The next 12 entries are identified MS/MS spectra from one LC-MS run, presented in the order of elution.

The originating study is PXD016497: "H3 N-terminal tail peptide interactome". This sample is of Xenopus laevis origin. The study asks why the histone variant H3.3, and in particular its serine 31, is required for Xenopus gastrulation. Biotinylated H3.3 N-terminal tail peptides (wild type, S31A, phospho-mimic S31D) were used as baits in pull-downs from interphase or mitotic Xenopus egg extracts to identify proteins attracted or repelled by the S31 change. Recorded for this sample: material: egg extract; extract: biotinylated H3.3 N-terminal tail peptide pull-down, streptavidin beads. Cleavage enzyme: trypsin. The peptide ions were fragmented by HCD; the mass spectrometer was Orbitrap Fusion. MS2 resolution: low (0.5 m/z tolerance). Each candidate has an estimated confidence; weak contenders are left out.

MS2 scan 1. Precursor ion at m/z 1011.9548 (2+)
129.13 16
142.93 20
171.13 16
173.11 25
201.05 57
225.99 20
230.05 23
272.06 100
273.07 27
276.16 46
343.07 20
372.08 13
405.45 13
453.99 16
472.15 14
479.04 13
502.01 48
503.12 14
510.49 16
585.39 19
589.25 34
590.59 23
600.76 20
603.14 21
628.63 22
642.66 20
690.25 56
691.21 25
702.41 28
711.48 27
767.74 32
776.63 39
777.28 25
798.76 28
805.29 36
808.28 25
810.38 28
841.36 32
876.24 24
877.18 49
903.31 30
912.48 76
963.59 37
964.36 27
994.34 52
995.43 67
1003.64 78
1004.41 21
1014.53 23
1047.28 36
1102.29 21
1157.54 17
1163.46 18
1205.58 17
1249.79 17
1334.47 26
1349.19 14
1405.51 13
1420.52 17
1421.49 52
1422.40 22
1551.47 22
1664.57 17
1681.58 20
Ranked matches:
  SIAAEMGNSDNKDTSPETR - 99%
Protein's organism: Xenopus laevis
Fragment ions:
  173.11 a2+
  201.05 b2+
  272.06 b3+
  276.16 y2+
  343.07 b4+
  472.15 b5+
  502.01 y4+
  503.12 y4+ M+1
  589.25 y5+
  603.14 b6+
  690.25 y6+
  691.21 y6+ M+1
  776.63 y14++
  805.29 y7+
  841.36 y15++
  876.24 y16++
  1047.28 y9+
  1420.52 y13+
  1551.47 y14+

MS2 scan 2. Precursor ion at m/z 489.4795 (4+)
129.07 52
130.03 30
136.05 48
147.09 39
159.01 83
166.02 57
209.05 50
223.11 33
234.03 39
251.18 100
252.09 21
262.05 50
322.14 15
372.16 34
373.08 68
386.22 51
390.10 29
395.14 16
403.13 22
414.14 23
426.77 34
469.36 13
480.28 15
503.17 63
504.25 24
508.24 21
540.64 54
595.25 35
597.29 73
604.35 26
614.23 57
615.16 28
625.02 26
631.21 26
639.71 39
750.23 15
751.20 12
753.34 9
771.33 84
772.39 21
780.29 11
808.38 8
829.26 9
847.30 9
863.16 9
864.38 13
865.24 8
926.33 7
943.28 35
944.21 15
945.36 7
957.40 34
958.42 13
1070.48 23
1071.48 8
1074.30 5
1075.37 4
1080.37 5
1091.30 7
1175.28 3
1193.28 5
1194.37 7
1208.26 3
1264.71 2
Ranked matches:
  IHYNKDGSYDMQIQDK - 99%
Fragment ions:
  129.07 y1-H2O+
  136.05 immonium Y
  147.09 y1+
  223.11 a2+
  251.18 b2+
  262.05 y2+
  372.16 y3-H2O+
  373.08 y3-NH3+
  386.22 a3+ or b6++
  390.10 y3+
  414.14 b3+
  503.17 y4+
  504.25 y4+ M+1
  597.29 b10++
  631.21 y5+
  753.34 b6-H2O+
  771.33 b6+ or y13++
  847.30 b14++
  1193.28 b10+

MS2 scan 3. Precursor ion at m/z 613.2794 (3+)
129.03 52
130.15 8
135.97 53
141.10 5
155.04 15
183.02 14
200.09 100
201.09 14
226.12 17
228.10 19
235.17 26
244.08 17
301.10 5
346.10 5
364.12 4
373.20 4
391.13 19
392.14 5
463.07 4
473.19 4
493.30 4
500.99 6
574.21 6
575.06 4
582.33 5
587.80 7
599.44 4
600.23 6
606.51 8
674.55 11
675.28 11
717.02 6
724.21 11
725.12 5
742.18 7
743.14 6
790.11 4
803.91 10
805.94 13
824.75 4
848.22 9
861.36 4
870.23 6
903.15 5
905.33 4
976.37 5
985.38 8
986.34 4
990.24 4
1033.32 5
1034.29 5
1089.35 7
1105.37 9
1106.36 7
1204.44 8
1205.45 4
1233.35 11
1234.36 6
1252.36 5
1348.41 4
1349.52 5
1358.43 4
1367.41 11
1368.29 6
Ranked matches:
  NLYVAEYHSESGEDKP - 90%
Protein's organism: Xenopus laevis
Fragment ions:
  135.97 immonium Y
  200.09 a2+
  226.12 y2-H2O+
  228.10 b2+
  244.08 y2+
  373.20 b3-H2O+
  391.13 b3+
  392.14 b3+ M+1
  473.19 b4-NH3+
  493.30 y9++
  674.55 y12++
  724.21 y13++
  805.94 y14++
  848.22 y8+
  985.38 y9+
  986.34 y9+ M+1
  1348.41 y12+

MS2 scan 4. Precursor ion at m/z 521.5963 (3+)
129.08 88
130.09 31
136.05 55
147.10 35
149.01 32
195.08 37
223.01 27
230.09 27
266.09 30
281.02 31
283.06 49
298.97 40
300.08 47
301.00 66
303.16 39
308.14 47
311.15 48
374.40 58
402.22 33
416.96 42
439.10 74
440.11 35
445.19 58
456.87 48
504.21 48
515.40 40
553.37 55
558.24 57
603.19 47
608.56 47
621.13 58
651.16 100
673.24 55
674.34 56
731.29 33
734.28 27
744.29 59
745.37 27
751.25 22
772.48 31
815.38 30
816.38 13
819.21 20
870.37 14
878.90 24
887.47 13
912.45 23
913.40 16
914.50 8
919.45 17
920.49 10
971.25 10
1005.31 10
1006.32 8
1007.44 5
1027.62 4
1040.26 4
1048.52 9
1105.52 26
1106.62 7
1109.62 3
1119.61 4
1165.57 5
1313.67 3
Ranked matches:
  [Acetyl]-MHQPDPAADLAARK - 99%
Fragment ions:
  129.08 y1-H2O+
  147.10 y1+
  223.01 y4++
  283.06 a2+
  303.16 y2+
  311.15 b2+
  439.10 b3+
  445.19 y4+
  456.87 y9++
  558.24 y5+
  651.16 b5+
  673.24 y6+
  744.29 y7+
  745.37 y7+ M+1
  815.38 y8+
  816.38 y8+ M+1
  819.21 b7+
  912.45 y9+
  913.40 y9+ M+1
  1005.31 b9+
  1006.32 b9+ M+1
  1027.62 y10+

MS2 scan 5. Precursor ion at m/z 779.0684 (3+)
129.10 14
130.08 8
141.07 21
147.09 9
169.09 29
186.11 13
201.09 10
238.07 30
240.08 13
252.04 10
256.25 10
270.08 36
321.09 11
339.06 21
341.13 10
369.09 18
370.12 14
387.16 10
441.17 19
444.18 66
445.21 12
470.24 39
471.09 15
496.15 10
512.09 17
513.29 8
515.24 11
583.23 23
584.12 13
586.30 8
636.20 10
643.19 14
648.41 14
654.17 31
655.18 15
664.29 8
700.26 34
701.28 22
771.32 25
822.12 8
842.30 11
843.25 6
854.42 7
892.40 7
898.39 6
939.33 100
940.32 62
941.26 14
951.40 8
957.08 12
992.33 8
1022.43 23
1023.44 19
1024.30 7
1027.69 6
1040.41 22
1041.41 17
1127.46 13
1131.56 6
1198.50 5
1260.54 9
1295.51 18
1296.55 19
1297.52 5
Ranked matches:
  LSSVPSGGAAAAAPASTPAAGGAAPAEK - 99%
Protein's organism: Xenopus laevis
Fragment ions:
  147.09 y1+
  201.09 b2+
  270.08 b3-H2O+
  369.09 b4-H2O+
  387.16 b4+
  444.18 y4+
  445.21 y4+ M+1
  470.24 y11++
  515.24 y5+
  586.30 y6+
  643.19 y7+
  648.41 y15++ or b16++
  700.26 y8+
  771.32 y9+
  842.30 y10+
  843.25 y10+ M+1
  854.42 y21++
  898.39 b11+
  939.33 y11+
  940.32 y11+ M+1
  951.40 b12-H2O+
  1022.43 b13-H2O+ or y12-H2O+
  1040.41 y12+ or b13+
  1127.46 y13+
  1198.50 y14+
  1295.51 y15+ or b16+

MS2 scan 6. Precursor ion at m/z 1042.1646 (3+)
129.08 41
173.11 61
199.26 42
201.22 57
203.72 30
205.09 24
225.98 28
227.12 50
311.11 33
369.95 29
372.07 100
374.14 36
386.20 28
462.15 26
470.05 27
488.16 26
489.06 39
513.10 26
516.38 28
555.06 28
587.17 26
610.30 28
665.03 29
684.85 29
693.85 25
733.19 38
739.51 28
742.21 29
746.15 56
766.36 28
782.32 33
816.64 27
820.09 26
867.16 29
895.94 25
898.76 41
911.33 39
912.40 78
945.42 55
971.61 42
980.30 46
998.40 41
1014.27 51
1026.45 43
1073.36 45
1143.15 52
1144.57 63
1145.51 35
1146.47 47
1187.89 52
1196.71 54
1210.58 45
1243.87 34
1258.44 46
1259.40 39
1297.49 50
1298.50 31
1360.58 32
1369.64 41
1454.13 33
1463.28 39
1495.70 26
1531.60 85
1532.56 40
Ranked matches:
  TVFGTNITETTGNGTVYASNANEATTHPQK - 90%
Fragment ions:
  129.08 y1-H2O+
  173.11 a2+
  201.22 b2+
  372.07 y3+
  488.16 b5-H2O+
  513.10 y9++
  610.30 y5+
  684.85 y13++
  733.19 b7+
  766.36 y14++
  782.32 y7+
  911.33 y8+
  945.42 b9-H2O+
  980.30 y19++
  1146.47 y22++
  1196.71 y23++
  1210.58 y11+
  1258.44 b25++
  1297.49 y12+
  1298.50 y12+ M+1
  1360.58 y26++
  1531.60 y14+
  1532.56 y14+ M+1

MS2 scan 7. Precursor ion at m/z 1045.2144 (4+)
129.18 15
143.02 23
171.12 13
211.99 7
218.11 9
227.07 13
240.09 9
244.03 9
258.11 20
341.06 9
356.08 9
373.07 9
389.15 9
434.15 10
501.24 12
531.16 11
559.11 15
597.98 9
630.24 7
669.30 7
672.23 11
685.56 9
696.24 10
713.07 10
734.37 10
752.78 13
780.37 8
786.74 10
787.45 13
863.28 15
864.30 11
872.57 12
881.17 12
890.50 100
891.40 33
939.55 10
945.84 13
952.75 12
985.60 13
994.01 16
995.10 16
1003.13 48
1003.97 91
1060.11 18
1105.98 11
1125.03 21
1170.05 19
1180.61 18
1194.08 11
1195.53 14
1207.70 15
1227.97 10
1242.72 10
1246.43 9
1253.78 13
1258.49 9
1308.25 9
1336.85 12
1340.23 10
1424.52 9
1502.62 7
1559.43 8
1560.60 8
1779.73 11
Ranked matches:
  AVSDWIDQQEKDSGIEQENPEPEETETTEEGKDSEAK - 99%
Fragment ions:
  143.02 a2+
  171.12 b2+
  218.11 y2+
  240.09 b3-H2O+
  258.11 b3+
  373.07 b4+
  434.15 y4+
  531.16 y5-H2O+ or a5+
  559.11 b5+
  597.98 y11++
  669.30 y18+++
  672.23 b6+
  713.07 y13++
  734.37 y7+
  780.37 b14++
  787.45 b7+
  863.28 y8+
  890.50 y16++
  1003.13 y27+++ or y18++
  1125.03 y20++
  1253.78 y22++
  1336.85 y35+++
  1424.52 y13+
  1502.62 b13+
  1779.73 y16+

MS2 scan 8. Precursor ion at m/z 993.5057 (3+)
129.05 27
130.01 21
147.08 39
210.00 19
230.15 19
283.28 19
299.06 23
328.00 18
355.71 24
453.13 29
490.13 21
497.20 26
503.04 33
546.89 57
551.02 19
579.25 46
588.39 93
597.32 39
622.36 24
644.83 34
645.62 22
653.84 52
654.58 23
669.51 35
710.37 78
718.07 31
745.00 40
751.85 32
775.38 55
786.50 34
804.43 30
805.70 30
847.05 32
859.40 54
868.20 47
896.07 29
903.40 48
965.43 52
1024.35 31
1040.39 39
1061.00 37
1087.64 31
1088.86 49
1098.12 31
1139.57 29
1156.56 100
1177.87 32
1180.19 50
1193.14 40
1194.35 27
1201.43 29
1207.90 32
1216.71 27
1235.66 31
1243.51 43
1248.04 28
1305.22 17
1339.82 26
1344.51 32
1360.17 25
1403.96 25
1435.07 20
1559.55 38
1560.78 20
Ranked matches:
  LRGNEVQAHSTLLSQTSPYNDMYIIK - 99%
Protein's organism: Xenopus laevis
Fragment ions:
  129.05 y1-H2O+
  147.08 y1+
  299.06 a3+
  503.04 b14+++ or b9++
  546.89 b10++
  579.25 b16+++ or y9++
  597.32 b11++
  622.36 y10++
  653.84 b12++
  710.37 b13++
  745.00 b14-H2O++
  847.05 y22+++
  868.20 b8+ or b16++
  1139.57 y9-NH3+
  1156.56 y9+ or b21++
  1243.51 y10+
  1344.51 y11+
  1360.17 b24++
  1559.55 y13+

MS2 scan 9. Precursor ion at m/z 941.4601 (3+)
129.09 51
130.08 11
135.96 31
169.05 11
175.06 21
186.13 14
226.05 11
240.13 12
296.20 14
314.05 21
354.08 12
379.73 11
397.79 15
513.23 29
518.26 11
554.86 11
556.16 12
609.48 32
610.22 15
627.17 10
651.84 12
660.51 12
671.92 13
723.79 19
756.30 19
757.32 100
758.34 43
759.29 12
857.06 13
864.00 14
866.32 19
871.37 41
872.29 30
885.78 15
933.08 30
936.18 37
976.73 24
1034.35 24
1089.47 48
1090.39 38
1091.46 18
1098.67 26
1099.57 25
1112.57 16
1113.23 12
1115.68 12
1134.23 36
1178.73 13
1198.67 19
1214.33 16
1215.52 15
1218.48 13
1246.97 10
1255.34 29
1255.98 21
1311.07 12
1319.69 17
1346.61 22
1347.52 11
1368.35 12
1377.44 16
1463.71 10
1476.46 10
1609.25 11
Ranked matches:
  GKQNQAEAEEEYVEKFANPFPAAVR - 99%
Fragment ions:
  135.96 immonium Y
  169.05 b2-NH3+
  175.06 y1+
  186.13 b2+
  314.05 b3+
  513.23 y5+
  556.16 b5+
  609.48 y11++
  610.22 b6-NH3+
  627.17 b6+
  723.79 y13++
  756.30 b7+
  757.32 y7+
  758.34 y7+ M+1
  871.37 y8+
  872.29 y8+ M+1
  976.73 b17++
  1034.35 y18++
  1089.47 y10+
  1090.39 y10+ M+1
  1098.67 y19++
  1134.23 y20++
  1214.33 b11+
  1215.52 b11+ M+1
  1255.34 y22++
  1346.61 y12+
  1347.52 y12+ M+1
  1377.44 b12+
  1476.46 b13+

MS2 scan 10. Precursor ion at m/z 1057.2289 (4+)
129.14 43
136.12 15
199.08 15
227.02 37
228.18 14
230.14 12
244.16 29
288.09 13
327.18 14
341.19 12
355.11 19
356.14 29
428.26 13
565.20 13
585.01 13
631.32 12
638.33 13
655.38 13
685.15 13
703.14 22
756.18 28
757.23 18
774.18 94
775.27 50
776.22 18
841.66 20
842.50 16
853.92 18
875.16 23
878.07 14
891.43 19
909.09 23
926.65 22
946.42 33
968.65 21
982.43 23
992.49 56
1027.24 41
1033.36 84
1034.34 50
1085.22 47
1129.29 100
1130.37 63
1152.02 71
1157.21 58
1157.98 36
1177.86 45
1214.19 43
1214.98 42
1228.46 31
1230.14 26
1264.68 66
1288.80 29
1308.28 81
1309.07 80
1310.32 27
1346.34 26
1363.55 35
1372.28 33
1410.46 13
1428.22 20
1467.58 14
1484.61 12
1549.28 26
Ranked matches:
  KDNEDTAPEEPEQQSTNGSSVTEVDEVTKQMEEFELR - 90%
Protein's organism: Xenopus laevis
Fragment ions:
  227.02 b2-NH3+
  244.16 b2+ or b4++
  288.09 y2+
  565.20 b10++
  585.01 b5-NH3+
  685.15 b6-H2O+
  703.14 b6+
  756.18 b7-H2O+
  774.18 b7+
  775.27 b7+ M+1
  982.43 b9-H2O+
  1033.36 y27+++
  1085.22 y18++
  1129.29 b10+
  1130.37 b10+ M+1
  1157.21 y20++
  1214.19 y21++
  1228.46 b23-H2O++
  1264.68 y22++
  1308.28 y23++
  1310.32 y10+
  1372.28 y24++
  1549.28 y27++

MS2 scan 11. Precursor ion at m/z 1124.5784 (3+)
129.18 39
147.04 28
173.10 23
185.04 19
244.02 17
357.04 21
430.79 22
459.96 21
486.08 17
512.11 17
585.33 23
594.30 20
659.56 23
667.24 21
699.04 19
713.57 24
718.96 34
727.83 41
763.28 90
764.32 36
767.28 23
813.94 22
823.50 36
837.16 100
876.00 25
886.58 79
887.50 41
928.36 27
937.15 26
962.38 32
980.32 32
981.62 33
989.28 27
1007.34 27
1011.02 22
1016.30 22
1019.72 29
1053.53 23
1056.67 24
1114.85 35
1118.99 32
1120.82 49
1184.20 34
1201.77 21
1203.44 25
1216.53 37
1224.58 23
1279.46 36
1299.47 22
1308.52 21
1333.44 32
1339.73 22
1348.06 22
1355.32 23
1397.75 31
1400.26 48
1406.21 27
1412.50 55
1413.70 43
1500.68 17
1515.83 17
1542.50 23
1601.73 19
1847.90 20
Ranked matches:
  NFTGRNDANPETHAFVTSPEIVTALSIAGTLK - 90%
Fragment ions:
  129.18 y1-H2O+
  147.04 y1+
  244.02 b2-H2O+
  659.56 b12++
  727.83 b13++
  763.28 b14++
  767.28 b21+++
  837.16 b15++
  886.58 b16++
  928.36 b17-NH3++ or b17-H2O++
  937.15 b17++
  980.32 b18++
  1056.67 y11-NH3+
  1216.53 b11+
  1299.47 b12-H2O+
  1412.50 y14+
  1413.70 y14+ M+1

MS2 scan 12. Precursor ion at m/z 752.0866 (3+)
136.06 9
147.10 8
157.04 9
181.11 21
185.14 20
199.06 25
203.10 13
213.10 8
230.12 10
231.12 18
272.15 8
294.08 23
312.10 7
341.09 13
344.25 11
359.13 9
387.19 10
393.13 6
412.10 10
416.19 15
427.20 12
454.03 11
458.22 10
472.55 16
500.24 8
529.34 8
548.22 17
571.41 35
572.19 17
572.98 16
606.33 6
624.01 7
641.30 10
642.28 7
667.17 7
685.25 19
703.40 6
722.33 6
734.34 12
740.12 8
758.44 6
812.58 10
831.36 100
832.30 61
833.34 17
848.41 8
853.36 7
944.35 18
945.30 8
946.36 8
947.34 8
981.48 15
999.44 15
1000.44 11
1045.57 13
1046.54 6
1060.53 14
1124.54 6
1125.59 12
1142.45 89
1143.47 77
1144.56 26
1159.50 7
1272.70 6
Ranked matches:
  IASSIVAQTAGIPTLPWSGSGLK - 99%
Fragment ions:
  147.10 y1+
  157.04 a2+
  185.14 b2+
  231.12 y5++
  272.15 b3+
  341.09 b4-H2O+
  359.13 b4+
  387.19 y4-NH3+
  416.19 y8++
  500.24 b11++
  548.22 y6+
  571.41 b6+
  703.40 b15-H2O++
  734.34 y7+
  831.36 y8+
  832.30 y8+ M+1
  853.36 b9-H2O+
  944.35 y9+
  945.30 y9+ M+1
  981.48 b11-H2O+
  999.44 b11+
  1000.44 b11+ M+1
  1045.57 y10+
  1046.54 y10+ M+1
  1124.54 y11-H2O+
  1142.45 y11+
  1143.47 y11+ M+1